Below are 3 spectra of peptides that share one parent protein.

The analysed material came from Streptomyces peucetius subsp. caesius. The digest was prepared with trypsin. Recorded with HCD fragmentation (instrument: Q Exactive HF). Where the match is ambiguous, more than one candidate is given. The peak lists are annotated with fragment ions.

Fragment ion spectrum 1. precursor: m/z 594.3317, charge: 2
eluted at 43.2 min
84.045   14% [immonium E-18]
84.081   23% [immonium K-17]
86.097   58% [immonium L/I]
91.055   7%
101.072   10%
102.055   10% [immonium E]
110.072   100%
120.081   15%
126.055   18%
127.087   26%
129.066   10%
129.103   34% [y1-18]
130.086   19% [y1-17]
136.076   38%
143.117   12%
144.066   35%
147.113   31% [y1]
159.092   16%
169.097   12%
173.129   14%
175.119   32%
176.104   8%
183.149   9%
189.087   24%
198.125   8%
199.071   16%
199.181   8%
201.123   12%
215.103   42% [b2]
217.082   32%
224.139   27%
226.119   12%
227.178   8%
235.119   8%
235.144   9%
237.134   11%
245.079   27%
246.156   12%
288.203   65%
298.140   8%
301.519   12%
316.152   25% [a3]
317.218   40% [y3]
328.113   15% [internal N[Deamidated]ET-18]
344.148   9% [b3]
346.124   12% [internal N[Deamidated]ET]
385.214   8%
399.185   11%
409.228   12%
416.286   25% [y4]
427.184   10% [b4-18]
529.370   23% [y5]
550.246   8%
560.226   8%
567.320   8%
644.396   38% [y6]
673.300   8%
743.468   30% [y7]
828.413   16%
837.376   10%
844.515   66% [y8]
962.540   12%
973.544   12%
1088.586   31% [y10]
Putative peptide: VN[Deamidated]ETVDIVGIK 0.99

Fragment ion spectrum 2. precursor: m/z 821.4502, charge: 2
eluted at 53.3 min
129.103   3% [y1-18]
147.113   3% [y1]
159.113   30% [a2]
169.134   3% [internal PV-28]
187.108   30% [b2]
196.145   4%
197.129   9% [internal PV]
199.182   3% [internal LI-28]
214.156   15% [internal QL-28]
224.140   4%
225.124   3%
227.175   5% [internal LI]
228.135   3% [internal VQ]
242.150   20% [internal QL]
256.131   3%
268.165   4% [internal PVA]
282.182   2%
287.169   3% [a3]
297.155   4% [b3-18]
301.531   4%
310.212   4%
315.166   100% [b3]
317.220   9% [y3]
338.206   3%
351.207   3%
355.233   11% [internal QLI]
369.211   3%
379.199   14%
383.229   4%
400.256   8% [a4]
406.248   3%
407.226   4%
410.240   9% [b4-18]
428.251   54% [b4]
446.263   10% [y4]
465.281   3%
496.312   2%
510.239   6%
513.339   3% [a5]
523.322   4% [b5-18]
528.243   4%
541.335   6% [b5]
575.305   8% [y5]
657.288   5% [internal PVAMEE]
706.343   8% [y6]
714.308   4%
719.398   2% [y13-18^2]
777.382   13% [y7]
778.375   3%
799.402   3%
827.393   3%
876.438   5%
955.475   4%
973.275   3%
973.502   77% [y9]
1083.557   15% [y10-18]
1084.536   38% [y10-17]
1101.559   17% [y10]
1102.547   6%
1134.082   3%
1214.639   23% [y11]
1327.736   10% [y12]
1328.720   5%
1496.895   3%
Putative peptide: SVQLIQPVAMEEGLK 0.99

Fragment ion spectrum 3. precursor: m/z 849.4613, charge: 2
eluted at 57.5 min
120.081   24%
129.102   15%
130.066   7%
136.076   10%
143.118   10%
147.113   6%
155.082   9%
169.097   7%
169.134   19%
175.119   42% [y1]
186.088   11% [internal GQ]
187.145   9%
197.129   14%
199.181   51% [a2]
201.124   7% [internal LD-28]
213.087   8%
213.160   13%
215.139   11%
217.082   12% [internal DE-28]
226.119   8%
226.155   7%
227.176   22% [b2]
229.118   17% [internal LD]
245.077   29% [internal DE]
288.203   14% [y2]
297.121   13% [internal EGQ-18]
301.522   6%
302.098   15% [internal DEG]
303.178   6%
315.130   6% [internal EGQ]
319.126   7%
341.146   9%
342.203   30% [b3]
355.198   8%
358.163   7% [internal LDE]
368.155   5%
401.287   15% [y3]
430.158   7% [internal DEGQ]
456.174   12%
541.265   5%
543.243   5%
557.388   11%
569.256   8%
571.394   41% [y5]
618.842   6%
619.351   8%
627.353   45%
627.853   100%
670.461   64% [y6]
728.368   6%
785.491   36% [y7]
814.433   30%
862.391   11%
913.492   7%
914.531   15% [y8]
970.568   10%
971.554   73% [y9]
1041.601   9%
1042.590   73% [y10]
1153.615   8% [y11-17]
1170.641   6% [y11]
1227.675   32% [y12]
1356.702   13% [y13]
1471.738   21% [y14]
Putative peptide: LLDEGQAGEN[Deamidated]VGLLLR 0.99

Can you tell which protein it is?
Elongation factor Tu (tuf, A0ABY6ICY7).

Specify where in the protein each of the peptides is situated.
VNETVDIVGIK (241-251), LLDEGQAGENVGLLLR (268-283), SVQLIQPVAMEEGLK (363-377).

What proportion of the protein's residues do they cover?
Coverage: 42 of 397 residues, 11%.